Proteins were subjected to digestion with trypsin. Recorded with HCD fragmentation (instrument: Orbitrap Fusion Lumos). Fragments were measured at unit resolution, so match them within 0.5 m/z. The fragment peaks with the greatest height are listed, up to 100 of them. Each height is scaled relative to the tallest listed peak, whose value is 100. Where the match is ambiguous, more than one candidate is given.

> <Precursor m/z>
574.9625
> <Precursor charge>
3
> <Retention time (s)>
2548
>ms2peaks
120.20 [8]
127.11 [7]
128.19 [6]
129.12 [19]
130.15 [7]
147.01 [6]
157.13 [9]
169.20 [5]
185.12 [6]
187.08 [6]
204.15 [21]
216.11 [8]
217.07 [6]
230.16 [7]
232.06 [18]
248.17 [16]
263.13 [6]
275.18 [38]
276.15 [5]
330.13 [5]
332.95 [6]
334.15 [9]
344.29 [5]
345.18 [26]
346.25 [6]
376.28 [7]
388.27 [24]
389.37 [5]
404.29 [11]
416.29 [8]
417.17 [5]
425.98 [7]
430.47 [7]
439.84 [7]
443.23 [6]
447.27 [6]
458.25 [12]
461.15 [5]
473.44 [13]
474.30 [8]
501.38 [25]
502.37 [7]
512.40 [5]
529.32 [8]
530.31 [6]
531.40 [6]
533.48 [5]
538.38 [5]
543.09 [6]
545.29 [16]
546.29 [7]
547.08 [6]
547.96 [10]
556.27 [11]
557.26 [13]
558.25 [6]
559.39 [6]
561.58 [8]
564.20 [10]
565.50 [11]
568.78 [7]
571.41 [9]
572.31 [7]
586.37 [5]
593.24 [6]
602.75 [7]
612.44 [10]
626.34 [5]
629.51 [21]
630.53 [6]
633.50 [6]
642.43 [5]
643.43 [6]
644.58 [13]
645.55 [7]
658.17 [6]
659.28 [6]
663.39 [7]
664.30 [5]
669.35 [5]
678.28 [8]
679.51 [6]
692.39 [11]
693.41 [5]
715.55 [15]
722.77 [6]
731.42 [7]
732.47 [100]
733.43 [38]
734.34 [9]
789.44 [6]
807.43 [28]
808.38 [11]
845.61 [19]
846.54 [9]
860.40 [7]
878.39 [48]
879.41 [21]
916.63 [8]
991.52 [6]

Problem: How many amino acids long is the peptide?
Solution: It contains 16 residues.

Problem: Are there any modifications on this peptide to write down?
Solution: Negative.

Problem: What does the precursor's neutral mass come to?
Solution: 1721.866 Da, which is the difference m/z − 1.00728 multiplied by 3.

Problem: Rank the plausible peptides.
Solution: SKEEAFDAICQLIAGK
Conf.: 0.99

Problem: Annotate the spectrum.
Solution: imm F (120.20); y1-H2O (129.12); y2 (204.15); b2 (216.11); y3 (275.18); b3 (345.18); y4 (388.27); y4 M+1 (389.37); b7^2+ (404.29); y5 (501.38); y5 M+1 (502.37); b5 (545.29); b5 M+1 (546.29); b10^2+ (547.96); y6 (629.51); y6 M+1 (630.53); b6 (692.39); b6 M+1 (693.41); y7 (732.47); y7 M+1 (733.43); b7 (807.43); b7 M+1 (808.38); y8 (845.61); y8 M+1 (846.54); b8-H2O (860.40); b8 (878.39); b8 M+1 (879.41); y9 (916.63); b9 (991.52)

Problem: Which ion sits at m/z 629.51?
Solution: The m/z 629.51 peak is y6, meaning the last 6 residues (QLIAGK), charge 1+.